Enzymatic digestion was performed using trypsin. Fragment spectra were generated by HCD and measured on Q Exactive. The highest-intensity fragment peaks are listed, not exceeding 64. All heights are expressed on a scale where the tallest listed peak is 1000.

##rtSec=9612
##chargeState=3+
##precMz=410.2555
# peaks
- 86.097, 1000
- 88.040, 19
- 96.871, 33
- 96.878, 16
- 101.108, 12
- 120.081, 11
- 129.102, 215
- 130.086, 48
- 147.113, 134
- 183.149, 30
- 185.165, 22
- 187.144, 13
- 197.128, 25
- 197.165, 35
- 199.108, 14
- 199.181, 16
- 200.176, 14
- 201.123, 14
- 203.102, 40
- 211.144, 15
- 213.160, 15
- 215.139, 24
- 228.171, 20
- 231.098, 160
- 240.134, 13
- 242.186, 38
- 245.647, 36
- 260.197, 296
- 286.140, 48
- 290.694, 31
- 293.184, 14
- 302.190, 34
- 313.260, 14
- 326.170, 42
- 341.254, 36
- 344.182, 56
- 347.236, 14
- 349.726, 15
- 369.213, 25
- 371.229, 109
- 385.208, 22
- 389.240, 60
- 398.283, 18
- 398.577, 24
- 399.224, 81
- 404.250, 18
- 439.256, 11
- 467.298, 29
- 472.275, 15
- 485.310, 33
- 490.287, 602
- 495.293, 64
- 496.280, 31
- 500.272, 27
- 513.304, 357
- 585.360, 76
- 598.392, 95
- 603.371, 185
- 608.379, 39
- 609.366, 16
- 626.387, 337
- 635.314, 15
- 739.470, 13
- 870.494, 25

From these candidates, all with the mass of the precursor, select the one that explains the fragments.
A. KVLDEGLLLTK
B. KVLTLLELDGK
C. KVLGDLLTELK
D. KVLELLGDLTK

Answer: C
Matched b and y ion counts: 3 for A, 3 for B, 12 for C and 3 for D.

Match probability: 99%
Ion assignments: imm L/I 86.097; y4 490.287; b5 513.304; b6 626.387; y2 260.197; y1-H2O 129.102; y5 603.371; internal TE 231.098; y1 147.113; y3-H2O 371.229; a6 598.392; internal LGDL 399.224; y5-H2O 585.360; b5-H2O 495.293; y3 389.240; internal LTE 344.182; y1-NH3 130.086; internal LGD 286.140; internal LTE-H2O 326.170; internal TE-CO 203.102; b6-H2O 608.379; y2-H2O 242.186; b3 341.254; y4²⁺ 245.647; y5²⁺ 302.190; a5 485.310; b5-NH3 496.280; y8-H2O 870.494; internal LT-H2O 197.128; internal LT 215.139; internal VL-CO 185.165; internal VLGD 385.208; b2 228.171; imm D 88.040; prec-H2O³⁺ 404.250; b6-NH3 609.366; y4-H2O 472.275; b2-NH3 211.144; internal VL 213.160; y6-H2O²⁺ 349.726; a2 200.176; y5-H2O²⁺ 293.184; a3 313.260; b7 739.470; internal LT-CO 187.144; a1 101.108